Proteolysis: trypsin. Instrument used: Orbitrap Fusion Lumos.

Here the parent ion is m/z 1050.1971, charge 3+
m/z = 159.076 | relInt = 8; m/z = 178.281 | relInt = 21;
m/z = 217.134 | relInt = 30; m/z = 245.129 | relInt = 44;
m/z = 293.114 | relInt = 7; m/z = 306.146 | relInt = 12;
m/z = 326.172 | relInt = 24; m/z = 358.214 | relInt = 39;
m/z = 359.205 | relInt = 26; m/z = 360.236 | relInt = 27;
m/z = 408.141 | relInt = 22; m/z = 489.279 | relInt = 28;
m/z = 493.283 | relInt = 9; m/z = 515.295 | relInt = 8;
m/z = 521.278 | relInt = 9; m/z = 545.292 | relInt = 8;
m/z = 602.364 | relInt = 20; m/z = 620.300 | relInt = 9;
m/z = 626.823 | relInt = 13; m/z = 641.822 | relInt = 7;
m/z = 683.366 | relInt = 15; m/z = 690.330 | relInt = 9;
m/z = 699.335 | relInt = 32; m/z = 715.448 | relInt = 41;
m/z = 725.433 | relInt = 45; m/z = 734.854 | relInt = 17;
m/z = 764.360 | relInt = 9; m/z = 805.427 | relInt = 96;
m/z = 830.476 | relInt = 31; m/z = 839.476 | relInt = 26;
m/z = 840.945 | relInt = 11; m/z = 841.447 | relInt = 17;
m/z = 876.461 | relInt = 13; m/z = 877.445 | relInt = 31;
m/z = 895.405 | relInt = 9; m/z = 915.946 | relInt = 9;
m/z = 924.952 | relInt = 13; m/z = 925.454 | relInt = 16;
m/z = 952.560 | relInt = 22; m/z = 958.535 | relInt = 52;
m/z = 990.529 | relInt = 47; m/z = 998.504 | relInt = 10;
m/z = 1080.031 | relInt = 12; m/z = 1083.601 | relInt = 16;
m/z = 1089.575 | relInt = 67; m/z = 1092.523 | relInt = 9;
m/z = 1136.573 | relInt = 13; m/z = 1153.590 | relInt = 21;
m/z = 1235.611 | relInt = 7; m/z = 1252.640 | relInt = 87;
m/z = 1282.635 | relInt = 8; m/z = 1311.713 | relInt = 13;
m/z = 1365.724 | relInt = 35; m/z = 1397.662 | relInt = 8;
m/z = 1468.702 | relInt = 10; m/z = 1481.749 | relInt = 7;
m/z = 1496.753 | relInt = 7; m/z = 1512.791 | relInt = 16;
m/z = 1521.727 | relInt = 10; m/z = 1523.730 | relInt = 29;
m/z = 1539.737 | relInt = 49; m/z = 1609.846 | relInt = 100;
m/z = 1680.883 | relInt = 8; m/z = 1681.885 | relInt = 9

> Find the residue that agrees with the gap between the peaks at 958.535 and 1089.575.
The spacing of 131.040 matches methionine (M), whose residue mass is 131.040.

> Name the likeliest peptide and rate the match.
SAFTDNKLLYEDAAPFLYMQDLIEGRK (prob. 99%)

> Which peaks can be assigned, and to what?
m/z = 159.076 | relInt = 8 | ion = b2; m/z = 178.281 | relInt = 21 | ion = unassigned;
m/z = 217.134 | relInt = 30 | ion = internal PF-CO; m/z = 245.129 | relInt = 44 | ion = internal PF;
m/z = 293.114 | relInt = 7 | ion = internal YE; m/z = 306.146 | relInt = 12 | ion = b3;
m/z = 326.172 | relInt = 24 | ion = unassigned; m/z = 358.214 | relInt = 39 | ion = internal PFL;
m/z = 359.205 | relInt = 26 | ion = unassigned; m/z = 360.236 | relInt = 27 | ion = y3;
m/z = 408.141 | relInt = 22 | ion = internal YED; m/z = 489.279 | relInt = 28 | ion = y4;
m/z = 493.283 | relInt = 9 | ion = unassigned; m/z = 515.295 | relInt = 8 | ion = unassigned;
m/z = 521.278 | relInt = 9 | ion = internal PFLY; m/z = 545.292 | relInt = 8 | ion = y9^2+;
m/z = 602.364 | relInt = 20 | ion = y5; m/z = 620.300 | relInt = 9 | ion = unassigned;
m/z = 626.823 | relInt = 13 | ion = y10^2+; m/z = 641.822 | relInt = 7 | ion = b11^2+;
m/z = 683.366 | relInt = 15 | ion = y11^2+; m/z = 690.330 | relInt = 9 | ion = b12-H2O^2+;
m/z = 699.335 | relInt = 32 | ion = b12^2+; m/z = 715.448 | relInt = 41 | ion = y6;
m/z = 725.433 | relInt = 45 | ion = unassigned; m/z = 734.854 | relInt = 17 | ion = b13^2+;
m/z = 764.360 | relInt = 9 | ion = b7; m/z = 805.427 | relInt = 96 | ion = y13^2+;
m/z = 830.476 | relInt = 31 | ion = y7; m/z = 839.476 | relInt = 26 | ion = unassigned;
m/z = 840.945 | relInt = 11 | ion = y14^2+; m/z = 841.447 | relInt = 17 | ion = y14^2+ isotope;
m/z = 876.461 | relInt = 13 | ion = y15^2+; m/z = 877.445 | relInt = 31 | ion = b8;
m/z = 895.405 | relInt = 9 | ion = unassigned; m/z = 915.946 | relInt = 9 | ion = unassigned;
m/z = 924.952 | relInt = 13 | ion = unassigned; m/z = 925.454 | relInt = 16 | ion = unassigned;
m/z = 952.560 | relInt = 22 | ion = unassigned; m/z = 958.535 | relInt = 52 | ion = y8;
m/z = 990.529 | relInt = 47 | ion = b9; m/z = 998.504 | relInt = 10 | ion = y17^2+;
m/z = 1080.031 | relInt = 12 | ion = y18^2+; m/z = 1083.601 | relInt = 16 | ion = unassigned;
m/z = 1089.575 | relInt = 67 | ion = y9; m/z = 1092.523 | relInt = 9 | ion = unassigned;
m/z = 1136.573 | relInt = 13 | ion = y19^2+; m/z = 1153.590 | relInt = 21 | ion = b10;
m/z = 1235.611 | relInt = 7 | ion = y10-NH3; m/z = 1252.640 | relInt = 87 | ion = y10;
m/z = 1282.635 | relInt = 8 | ion = b11; m/z = 1311.713 | relInt = 13 | ion = unassigned;
m/z = 1365.724 | relInt = 35 | ion = y11; m/z = 1397.662 | relInt = 8 | ion = b12;
m/z = 1468.702 | relInt = 10 | ion = b13; m/z = 1481.749 | relInt = 7 | ion = unassigned;
m/z = 1496.753 | relInt = 7 | ion = unassigned; m/z = 1512.791 | relInt = 16 | ion = y12;
m/z = 1521.727 | relInt = 10 | ion = b14-H2O; m/z = 1523.730 | relInt = 29 | ion = unassigned;
m/z = 1539.737 | relInt = 49 | ion = b14; m/z = 1609.846 | relInt = 100 | ion = y13;
m/z = 1680.883 | relInt = 8 | ion = y14; m/z = 1681.885 | relInt = 9 | ion = y14 isotope

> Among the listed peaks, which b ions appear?
b2, b3, b7, b8, b9, b10, b11, b12, b13 and b14.

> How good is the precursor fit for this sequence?
Error in ppm: +3.4 (calculated m/z 1050.1935).

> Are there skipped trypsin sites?
2 (after K7 and R26).

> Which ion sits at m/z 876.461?
Ion: y15^2+. m/z: 876.461. Corresponds to the last 15 residues (AAPFLYMQDLIEGRK), charge 2+.